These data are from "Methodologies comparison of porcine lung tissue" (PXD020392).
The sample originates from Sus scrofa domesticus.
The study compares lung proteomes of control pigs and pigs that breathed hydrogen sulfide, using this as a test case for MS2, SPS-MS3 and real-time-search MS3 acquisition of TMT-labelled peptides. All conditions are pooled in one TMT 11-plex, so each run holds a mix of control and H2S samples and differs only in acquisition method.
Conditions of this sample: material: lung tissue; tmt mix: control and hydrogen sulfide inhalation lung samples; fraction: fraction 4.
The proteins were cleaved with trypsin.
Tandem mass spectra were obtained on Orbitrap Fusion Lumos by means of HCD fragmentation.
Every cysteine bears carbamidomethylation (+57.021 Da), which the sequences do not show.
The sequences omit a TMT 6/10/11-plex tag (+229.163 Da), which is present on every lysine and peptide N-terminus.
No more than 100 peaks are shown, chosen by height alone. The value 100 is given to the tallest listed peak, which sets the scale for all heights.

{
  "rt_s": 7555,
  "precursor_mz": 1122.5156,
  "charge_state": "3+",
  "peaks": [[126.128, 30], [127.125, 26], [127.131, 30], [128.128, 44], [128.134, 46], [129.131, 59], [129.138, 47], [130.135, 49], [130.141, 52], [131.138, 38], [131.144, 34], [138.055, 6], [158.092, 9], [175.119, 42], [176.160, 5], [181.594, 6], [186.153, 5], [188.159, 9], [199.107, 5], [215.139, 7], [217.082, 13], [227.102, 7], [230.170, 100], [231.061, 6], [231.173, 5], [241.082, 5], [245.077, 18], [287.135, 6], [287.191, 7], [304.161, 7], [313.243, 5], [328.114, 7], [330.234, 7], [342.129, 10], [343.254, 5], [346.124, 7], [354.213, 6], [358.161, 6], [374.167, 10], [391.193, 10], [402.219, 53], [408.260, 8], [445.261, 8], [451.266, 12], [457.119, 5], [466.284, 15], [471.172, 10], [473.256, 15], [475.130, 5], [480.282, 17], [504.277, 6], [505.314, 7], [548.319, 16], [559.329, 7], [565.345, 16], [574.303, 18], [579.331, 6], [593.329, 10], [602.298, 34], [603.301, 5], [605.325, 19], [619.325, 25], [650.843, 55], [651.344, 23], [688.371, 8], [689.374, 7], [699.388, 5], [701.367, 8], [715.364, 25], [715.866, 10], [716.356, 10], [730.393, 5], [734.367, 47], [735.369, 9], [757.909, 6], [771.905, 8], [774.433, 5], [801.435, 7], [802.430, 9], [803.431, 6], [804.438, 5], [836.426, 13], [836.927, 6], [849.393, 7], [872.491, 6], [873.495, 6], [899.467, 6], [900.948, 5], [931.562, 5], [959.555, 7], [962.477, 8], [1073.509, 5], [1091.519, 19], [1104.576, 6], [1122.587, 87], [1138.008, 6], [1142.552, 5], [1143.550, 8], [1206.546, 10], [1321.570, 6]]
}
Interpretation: GDAEKPEDELEEEDDDELDETLSER
Assignment confidence: 99%
Modifications: only the fixed ones
Chemical formula: C132[13C]8H219N31[15N]2O62
Precursor error: +1.3 ppm
Intensity explained: 77%
Bonds covered: 22 of 24
Precursor neutral mass: 3364.525 Da
Residues the ladder does not order: P6-E7, E13-D14
Explained peaks:
mz,ion
230.170,cleaved tag
129.131,tag reporter
650.843,b8++
402.219,b2
130.141,tag reporter
130.135,tag reporter
734.367,y6
129.138,tag reporter
128.134,tag reporter
128.128,tag reporter
175.119,y1
131.138,tag reporter
131.144,tag reporter
602.298,b4
127.131,tag reporter
126.128,tag reporter
127.125,tag reporter
715.364,b9++
651.344,b8++ M+1
1091.519,y9
605.325,y5
245.077,internal-ED
574.303,a4
480.282,b5++
473.256,b3
836.426,b11++
217.082,internal-SE
716.356,y6-H2O
391.193,y3
374.167,y3-NH3
342.129,internal-PED
593.329,b7++
1206.546,y10
715.866,b9++ M+1
471.172,internal-PEDE
735.369,y6 M+1
158.092,y1-NH3
771.905,b10++
962.477,y8
445.261,a3
849.393,y7
287.191,b1
304.161,y2
959.555,b5
227.102,internal-PE
215.139,internal-TL
328.114,internal-DET-H2O
346.124,internal-DET
231.061,internal-DD
836.927,b11++ M+1
1321.570,y11
287.135,y2-NH3
504.277,y4
1138.008,b16++
358.161,internal-DEL
231.173,cleaved tag M+1
603.301,b4 M+1
699.388,internal-KPED
900.948,b12++
1073.509,y9-H2O
931.562,a5
475.130,internal-EDDD
199.107,internal-PE-CO